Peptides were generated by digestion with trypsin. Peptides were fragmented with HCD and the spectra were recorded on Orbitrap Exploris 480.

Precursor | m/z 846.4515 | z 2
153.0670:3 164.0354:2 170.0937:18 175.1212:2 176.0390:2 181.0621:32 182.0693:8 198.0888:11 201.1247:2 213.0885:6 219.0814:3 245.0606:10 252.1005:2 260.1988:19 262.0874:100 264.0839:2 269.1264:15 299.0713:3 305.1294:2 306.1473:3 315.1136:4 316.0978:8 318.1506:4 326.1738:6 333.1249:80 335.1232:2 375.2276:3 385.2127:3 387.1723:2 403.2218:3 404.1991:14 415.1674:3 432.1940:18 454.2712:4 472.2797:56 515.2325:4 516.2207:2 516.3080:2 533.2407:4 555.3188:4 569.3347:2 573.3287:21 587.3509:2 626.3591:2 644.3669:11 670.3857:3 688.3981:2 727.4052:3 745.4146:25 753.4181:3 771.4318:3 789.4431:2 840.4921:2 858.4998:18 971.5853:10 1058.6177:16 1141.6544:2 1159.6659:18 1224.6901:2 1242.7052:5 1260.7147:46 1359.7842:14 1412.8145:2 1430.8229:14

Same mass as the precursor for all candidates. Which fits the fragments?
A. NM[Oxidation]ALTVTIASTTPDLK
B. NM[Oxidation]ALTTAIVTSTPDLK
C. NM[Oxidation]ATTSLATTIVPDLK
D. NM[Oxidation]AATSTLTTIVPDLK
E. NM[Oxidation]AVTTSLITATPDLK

E = NM[Oxidation]AVTTSLITATPDLK.

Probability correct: 0.99
What each peak is: b2+ (262.0874), b3+ (333.1249), y4+ (472.2797), y12+ (1260.7147), y7+ (745.4146), y5+ (573.3287), y2+ (260.1988), y8+ (858.4998), b4+ (432.1940), y11+ (1159.6659), y10+ (1058.6177), b3-CH4SO+ (269.1264), a4+ (404.1991), y14+ (1430.8229), y13+ (1359.7842), b2-CH4SO+ (198.0888), y6+ (644.3669), b2-NH3+ (245.0606), y9+ (971.5853), b3-NH3+ (316.0978), int PD (213.0885), int PDL (326.1738), y12-H2O+ (1242.7052), b3-H2O+ (315.1136), int M[Oxidation]AV (318.1506), y5-H2O+ (555.3188), b5+ (533.2407), y4-H2O+ (454.2712), b5-H2O+ (515.2325), int M[Oxidation]A (219.0814), y7-H2O+ (727.4052), y3+ (375.2276), b4-NH3+ (415.1674), int TTSL (403.2218), int VT (201.1247), y6-H2O+ (626.3591), y8-H2O+ (840.4921), a3+ (305.1294), b5-NH3+ (516.2207), y11-H2O+ (1141.6544), y14-H2O+ (1412.8145)